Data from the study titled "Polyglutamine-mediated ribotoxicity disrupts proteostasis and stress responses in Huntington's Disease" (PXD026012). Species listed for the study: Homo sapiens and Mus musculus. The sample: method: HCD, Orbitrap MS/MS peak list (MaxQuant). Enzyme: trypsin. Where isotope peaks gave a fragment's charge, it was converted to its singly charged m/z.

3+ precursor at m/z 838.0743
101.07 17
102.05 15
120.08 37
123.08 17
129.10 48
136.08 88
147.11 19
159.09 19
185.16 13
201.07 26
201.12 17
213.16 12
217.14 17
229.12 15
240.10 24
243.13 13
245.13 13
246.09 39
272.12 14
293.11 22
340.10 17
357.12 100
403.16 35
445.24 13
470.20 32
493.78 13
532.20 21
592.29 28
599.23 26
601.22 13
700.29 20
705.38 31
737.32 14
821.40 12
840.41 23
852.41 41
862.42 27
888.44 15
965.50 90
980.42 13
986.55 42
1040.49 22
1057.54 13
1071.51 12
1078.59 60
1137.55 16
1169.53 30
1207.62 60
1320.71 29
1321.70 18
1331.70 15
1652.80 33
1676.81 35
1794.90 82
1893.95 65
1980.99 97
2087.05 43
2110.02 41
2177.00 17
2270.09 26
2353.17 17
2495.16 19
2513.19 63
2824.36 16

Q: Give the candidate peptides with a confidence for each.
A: [Gln->pyro-Glu]-QQYESVAAKNLQEAEEWYKSK
Confidence: 99%

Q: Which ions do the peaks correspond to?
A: y1 +K (147.11) | y6 (840.41) | y8 +AE (1040.49) | y9 +E (1169.53) | y13 (1652.80) | y14²⁺ +A (862.42) | y15 +A (1794.90) | y16 +V (1893.95) | y17 +S (1980.99) | y18 +E (2110.02) | b2 +[Gln->pyro-Glu]-QQ (240.10) | b3 +Y (403.16) | b4 +E (532.20) | y1-H2O (129.10) | b5-H2O (601.22) | b6-H2O (700.29) | Imm-Q (101.07) | Imm-E (102.05) | Imm-Y (136.08) | Imm-W (159.09)